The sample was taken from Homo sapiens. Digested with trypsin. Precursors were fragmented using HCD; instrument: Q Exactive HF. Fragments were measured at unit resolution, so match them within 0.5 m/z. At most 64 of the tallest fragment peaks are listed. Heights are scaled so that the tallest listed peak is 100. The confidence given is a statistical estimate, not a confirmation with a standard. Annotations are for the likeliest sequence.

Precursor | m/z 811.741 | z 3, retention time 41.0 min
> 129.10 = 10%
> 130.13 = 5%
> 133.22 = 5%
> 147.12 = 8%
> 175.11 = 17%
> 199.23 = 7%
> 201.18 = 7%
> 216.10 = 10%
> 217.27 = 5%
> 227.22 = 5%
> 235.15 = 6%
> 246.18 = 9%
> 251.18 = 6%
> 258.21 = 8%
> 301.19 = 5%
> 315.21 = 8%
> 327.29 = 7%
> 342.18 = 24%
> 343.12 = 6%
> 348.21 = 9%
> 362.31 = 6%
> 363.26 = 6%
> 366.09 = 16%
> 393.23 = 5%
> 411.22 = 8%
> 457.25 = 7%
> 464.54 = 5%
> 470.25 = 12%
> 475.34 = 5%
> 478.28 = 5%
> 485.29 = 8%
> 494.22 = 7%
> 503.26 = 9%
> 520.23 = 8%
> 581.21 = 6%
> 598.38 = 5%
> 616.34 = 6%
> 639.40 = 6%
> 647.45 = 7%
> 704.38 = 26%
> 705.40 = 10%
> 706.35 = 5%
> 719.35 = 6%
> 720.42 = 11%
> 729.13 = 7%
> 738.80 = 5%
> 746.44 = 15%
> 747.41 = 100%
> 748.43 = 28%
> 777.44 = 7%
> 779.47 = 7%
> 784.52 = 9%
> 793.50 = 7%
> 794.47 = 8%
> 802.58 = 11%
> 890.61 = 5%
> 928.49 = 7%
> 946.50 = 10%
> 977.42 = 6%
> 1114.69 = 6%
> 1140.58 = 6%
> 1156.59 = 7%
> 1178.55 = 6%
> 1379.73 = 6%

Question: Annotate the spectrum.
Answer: 129.10 (y1-H2O) | 147.12 (y1) | 201.18 (a2) | 258.21 (y2-NH3) | 348.21 (b3-H2O) | 362.31 (y3) | 366.09 (b3) | 485.29 (b4-H2O) | 503.26 (b4) | 520.23 (y5) | 598.38 (b5-H2O) | 616.34 (b5) | 639.40 (y12^2+) | 647.45 (b11^2+) | 729.13 (b12^2+) | 777.44 (y8) | 890.61 (y9) | 928.49 (b8-H2O) | 946.50 (b8) | 977.42 (y10) | 1140.58 (y11) | 1156.59 (b10)

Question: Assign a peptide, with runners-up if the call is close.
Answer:
* EVHHISQDPLHYSIASVSASQK 0.99

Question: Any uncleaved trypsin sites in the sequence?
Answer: There are none.

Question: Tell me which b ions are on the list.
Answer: b3, b4, b5, b8, b10, b11 and b12.

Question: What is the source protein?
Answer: D-glutamate cyclase, mitochondrial (DGLUCY, Q7Z3D6), residues 273 to 294.